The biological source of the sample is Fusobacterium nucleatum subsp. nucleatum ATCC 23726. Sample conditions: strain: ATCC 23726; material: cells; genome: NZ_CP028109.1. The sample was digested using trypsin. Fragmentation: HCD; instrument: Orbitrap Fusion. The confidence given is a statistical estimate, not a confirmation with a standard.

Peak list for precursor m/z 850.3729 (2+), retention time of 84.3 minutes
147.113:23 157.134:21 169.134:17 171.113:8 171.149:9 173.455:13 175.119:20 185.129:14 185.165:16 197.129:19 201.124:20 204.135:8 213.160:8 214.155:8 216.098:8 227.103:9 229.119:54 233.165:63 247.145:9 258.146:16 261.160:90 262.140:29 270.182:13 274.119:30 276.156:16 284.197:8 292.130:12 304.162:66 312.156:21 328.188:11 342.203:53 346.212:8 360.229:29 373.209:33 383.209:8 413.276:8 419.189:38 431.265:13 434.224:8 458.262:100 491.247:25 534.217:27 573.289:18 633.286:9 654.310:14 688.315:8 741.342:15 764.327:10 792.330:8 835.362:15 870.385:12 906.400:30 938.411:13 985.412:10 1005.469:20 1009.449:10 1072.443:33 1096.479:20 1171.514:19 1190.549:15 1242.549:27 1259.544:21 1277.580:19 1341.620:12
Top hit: GSFMSGQVAAMVN[+0.9840]DER
Posterior probability: 99%
Chemical formula: C69H110N20O26S2
Precursor mass error: -1.7 ppm
Cleavages seen: 12 of 15
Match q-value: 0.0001
Protein's organism: Fusobacterium nucleatum
Order taken from the database: G1-F3, G6-Q7
Peak labels: {"175.119": "y1+", "274.119": "b3-H2O+", "292.130": "b3+", "304.162": "y2+", "419.189": "y3+", "534.217": "y4+", "633.286": "y5+", "764.327": "y6+", "835.362": "y7+", "906.400": "y8+", "1005.469": "y9+", "1190.549": "y11+", "1277.580": "y12+"}